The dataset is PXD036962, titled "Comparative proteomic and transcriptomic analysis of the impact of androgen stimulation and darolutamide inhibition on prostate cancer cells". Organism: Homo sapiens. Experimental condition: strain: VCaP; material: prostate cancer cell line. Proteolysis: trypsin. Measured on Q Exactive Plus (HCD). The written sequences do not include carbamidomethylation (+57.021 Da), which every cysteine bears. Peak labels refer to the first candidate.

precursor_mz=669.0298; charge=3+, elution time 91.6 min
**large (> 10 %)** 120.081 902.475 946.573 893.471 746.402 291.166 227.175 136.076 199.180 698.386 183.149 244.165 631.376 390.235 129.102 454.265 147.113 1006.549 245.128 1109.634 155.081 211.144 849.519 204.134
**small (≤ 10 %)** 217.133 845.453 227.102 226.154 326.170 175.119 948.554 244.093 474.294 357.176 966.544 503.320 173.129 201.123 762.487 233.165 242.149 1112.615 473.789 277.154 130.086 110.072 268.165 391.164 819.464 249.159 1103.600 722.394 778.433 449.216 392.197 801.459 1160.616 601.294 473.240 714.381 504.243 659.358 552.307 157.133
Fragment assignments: 147.113 = y1; 204.134 = y2; 291.166 = y3; 390.235 = y4; 503.320 = y5; 631.376 = y7; 746.402 = y8; 893.471 = y9; 1006.549 = y10; 1103.600 = y11; 552.307 = y11++; 226.154 = b2; 454.265 = b4; 698.386 = b6; 845.453 = b7; 902.475 = b8; 1112.615 = b10; 129.102 = y1-H2O; 130.086 = y1-NH3; 155.081 = internal-GP; 183.149 = internal-PL-CO; 211.144 = internal-PL; 217.133 = internal-PF-CO; 227.102 = internal-PE; 242.149 = internal-GAI; 244.093 = internal-DGA; 245.128 = internal-PF; 268.165 = internal-GPL; 326.170 = internal-PEV; 357.176 = internal-DGAI; 392.197 = internal-PFF; 449.216 = internal-PFFG; 473.240 = internal-EVPF; 601.294 = internal-PLFDGA; 659.358 = internal-PFFGPL; 120.081 = imm(F)
Rank 1: KPEVPFFGPLFDGAIVSGK, 0.99
Modifications: none
Elemental formula: C97H145N21O25
Precursor error: -2.2 ppm
Share of listed intensity explained: 65%
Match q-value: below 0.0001
Protein match: Ral GTPase-activating protein subunit alpha-2 (RALGAPA2, Q2PPJ7)
Location: 1787-1805
Organism: Homo sapiens
Observed mass: 2004.068 Da
Order taken from the database: K1-P2, E3-V4, P5-F6, G13-A14